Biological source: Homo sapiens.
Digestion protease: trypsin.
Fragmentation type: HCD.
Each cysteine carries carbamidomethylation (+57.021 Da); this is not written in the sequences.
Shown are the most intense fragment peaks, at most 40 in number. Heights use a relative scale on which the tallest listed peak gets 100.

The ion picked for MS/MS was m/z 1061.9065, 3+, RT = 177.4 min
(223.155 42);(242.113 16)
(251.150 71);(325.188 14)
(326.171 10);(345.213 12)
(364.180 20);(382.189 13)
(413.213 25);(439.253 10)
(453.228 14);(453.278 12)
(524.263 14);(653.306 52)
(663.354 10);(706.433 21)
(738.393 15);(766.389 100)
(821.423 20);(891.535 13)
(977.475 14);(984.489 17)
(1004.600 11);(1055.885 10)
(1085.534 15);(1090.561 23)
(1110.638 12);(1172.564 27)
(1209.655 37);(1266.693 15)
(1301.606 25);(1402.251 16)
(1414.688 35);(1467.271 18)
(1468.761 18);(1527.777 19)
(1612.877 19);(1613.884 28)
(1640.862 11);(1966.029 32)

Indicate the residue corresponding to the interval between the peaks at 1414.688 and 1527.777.
That is a gap of 113.089, so it matches leucine or isoleucine (L/I) (residue mass 113.084).

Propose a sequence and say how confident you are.
HLMAAEIPNIKPDILIIESTYGTHIHEK [99%]

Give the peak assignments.
413.21 y3 | 663.35 y5 | 821.42 y7 | 984.49 y8 | 1085.53 y9 | 1172.56 y10 | 1301.61 y11 | 1414.69 y12 | 1527.78 y13 | 1640.86 y14 | 1966.03 y17 | 1209.66 y21^2 | 1467.27 y26^2 | 251.15 b2 | 382.19 b3 | 453.23 b4 | 524.26 b5 | 653.31 b6 | 766.39 b7 | 977.48 b9 | 1090.56 b10 | 364.18 b3-18 | 223.16 a2 | 738.39 a7 | 1055.89 p-18^3 | 325.19 int(IPN) | 326.17 int(PDI) | 439.25 int(PDIL) | 453.28 int(PNIK)

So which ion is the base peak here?
Identity of m/z 766.389: b7 - the first 7 residues (HLMAAEI), charge 1+.

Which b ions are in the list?
b2, b3, b4, b5, b6, b7, b9 and b10.

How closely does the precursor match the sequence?
Calculated m/z 1061.9005 implies an error of +5.6 ppm.

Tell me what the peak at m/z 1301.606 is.
m/z 1301.606 corresponds to y11, i.e. the last 11 residues (ESTYGTHIHEK), charge 1+.